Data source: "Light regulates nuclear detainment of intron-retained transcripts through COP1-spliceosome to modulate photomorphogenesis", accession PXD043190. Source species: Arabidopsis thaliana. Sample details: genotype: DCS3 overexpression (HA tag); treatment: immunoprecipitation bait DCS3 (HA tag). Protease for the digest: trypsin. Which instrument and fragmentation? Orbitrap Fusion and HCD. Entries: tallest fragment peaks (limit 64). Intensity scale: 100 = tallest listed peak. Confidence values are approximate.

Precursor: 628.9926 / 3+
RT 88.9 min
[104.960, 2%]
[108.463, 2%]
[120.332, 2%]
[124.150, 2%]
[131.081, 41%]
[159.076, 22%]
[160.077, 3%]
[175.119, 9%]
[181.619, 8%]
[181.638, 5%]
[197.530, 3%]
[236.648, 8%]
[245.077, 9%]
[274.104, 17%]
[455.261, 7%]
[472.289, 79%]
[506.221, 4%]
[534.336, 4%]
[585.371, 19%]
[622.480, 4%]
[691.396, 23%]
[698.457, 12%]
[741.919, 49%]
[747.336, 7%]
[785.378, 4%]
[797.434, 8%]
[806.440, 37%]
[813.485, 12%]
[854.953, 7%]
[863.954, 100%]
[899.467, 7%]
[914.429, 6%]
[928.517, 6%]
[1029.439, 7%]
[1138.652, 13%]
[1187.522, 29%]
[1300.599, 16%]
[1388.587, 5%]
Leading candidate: SADETSRPLDDIIPSLR (prob. 0.99)
Mods: none | Formula: C79H133N23O30 | Calculated monoisotopic mass: 1883.9589 Da | Precursor mass error: -1.5 ppm | Matched intensity: 90% | Bond coverage: 12 of 16 | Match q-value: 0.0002 | Stretches of unproven order: S6-R7, P8-L9, P14-L16
What each peak is:
[104.960, 2%] n/a
[108.463, 2%] n/a
[120.332, 2%] n/a
[124.150, 2%] n/a
[131.081, 41%] a2
[159.076, 22%] b2
[160.077, 3%] n/a
[175.119, 9%] y1
[181.619, 8%] n/a
[181.638, 5%] n/a
[197.530, 3%] n/a
[236.648, 8%] y4^2
[245.077, 9%] internal-DE
[274.104, 17%] b3
[455.261, 7%] y4-17
[472.289, 79%] y4
[506.221, 4%] n/a
[534.336, 4%] n/a
[585.371, 19%] y5
[622.480, 4%] n/a
[691.396, 23%] y12^2
[698.457, 12%] y6
[741.919, 49%] y13^2
[747.336, 7%] b7
[785.378, 4%] n/a
[797.434, 8%] y14-18^2
[806.440, 37%] y14^2
[813.485, 12%] y7
[854.953, 7%] y15-18^2
[863.954, 100%] y15^2
[899.467, 7%] y16^2
[914.429, 6%] n/a
[928.517, 6%] y8
[1029.439, 7%] n/a
[1138.652, 13%] y10
[1187.522, 29%] b11
[1300.599, 16%] b12
[1388.587, 5%] n/a